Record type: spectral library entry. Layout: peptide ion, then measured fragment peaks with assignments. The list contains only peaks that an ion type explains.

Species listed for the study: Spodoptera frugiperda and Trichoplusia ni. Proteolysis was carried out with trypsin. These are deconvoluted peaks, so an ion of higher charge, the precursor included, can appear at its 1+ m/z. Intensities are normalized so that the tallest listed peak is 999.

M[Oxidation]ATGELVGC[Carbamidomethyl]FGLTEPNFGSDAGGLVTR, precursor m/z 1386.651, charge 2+
155.081 = 51 = b2-64
175.119 = 126 = y1
191.084 = 48 = a2
219.079 = 177 = b2
276.166 = 89 = y2
288.118 = 82 = internal-TGE
300.155 = 72 = internal-GEL
320.127 = 59 = b3
375.236 = 56 = y3
401.203 = 94 = internal-TGEL
442.193 = 62 = b5-64
478.197 = 45 = a5
488.179 = 82 = b5-18
506.189 = 146 = b5
545.342 = 49 = y5
555.279 = 131 = b6-64
591.281 = 61 = a6
601.263 = 97 = b6-18
602.360 = 105 = y6
619.273 = 133 = b6
654.346 = 90 = b7-64
673.400 = 435 = y7
700.332 = 68 = b7-18
718.343 = 67 = b7
788.427 = 53 = y8
932.479 = 179 = y10
1079.544 = 101 = y11
1272.622 = 52 = y13-18
1290.642 = 999 = y13
1401.678 = 53 = y14-18
1419.682 = 175 = y14
1520.734 = 286 = y15
1633.817 = 77 = y16
1690.836 = 244 = y17
1837.910 = 123 = y18
2154.029 = 64 = y21
Confidence in the match: firm

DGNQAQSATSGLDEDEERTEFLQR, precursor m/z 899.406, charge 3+
173.056 = 107 = b2
175.119 = 220 = y1
269.088 = 89 = b3-18
287.098 = 207 = b3
398.129 = 93 = b4-17
415.157 = 130 = b4
469.167 = 124 = b5-17
486.194 = 132 = b5
563.329 = 103 = y4
949.524 = 83 = y7
1078.563 = 108 = y8
1207.605 = 319 = y9
1322.632 = 94 = y10
1451.674 = 489 = y11
1566.702 = 97 = y12
1736.806 = 219 = y14
1823.837 = 339 = y15
1924.885 = 528 = y16
1995.921 = 467 = y17
2064.942 = 138 = y18-18
2082.954 = 999 = y18
2193.990 = 563 = y19-17
2211.012 = 463 = y19
2264.039 = 96 = y20-18
2282.050 = 654 = y20
2392.091 = 87 = y21-18
Confidence in the match: firm